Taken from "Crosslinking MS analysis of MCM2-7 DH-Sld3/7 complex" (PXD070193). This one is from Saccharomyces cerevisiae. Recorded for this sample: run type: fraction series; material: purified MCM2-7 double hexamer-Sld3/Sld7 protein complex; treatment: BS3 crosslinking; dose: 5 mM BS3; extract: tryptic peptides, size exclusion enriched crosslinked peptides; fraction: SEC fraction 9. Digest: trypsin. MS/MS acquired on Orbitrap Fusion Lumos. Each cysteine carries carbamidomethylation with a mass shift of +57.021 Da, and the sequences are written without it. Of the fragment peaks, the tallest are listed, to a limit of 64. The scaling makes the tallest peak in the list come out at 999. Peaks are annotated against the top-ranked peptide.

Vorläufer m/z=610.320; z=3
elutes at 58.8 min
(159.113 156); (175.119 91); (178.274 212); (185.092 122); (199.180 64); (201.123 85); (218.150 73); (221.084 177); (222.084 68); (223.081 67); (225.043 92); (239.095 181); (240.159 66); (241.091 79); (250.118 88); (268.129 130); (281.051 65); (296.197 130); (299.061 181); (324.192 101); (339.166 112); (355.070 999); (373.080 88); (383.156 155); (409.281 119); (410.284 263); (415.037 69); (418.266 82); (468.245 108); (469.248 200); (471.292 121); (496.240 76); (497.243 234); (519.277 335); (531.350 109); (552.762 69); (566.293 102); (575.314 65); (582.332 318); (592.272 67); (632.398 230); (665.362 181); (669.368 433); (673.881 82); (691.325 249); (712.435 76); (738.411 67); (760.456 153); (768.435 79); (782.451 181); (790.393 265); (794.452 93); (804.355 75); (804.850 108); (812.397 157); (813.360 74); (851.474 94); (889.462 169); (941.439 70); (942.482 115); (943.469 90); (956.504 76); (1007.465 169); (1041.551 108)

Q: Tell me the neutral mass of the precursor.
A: 1827.938 Da; that is (m/z − 1.00728) times 3.

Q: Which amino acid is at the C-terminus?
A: It is lysine (K).

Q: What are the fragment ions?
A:
ion	m/z
a2+	159.113
y2-NH3+	201.123
y2+	218.150
y4+	418.266
y5+	531.350
b5+	566.293
y6+	632.398
b6+	665.362
y7+	760.456
b7+	812.397
b8+	941.439

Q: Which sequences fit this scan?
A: SVLHEVM(ox)EQQTISIAK
Probability: 0.99
Looks chimeric with: LRGDINICVVGDPSTSK, 3+, precursor 610.98. Ions: y5+ 519.277, b6+ 669.368, y7+ 691.325, b7+ 782.451, y8+ 790.393, y9+ 889.462, b8+ 942.482, b9+ 1041.551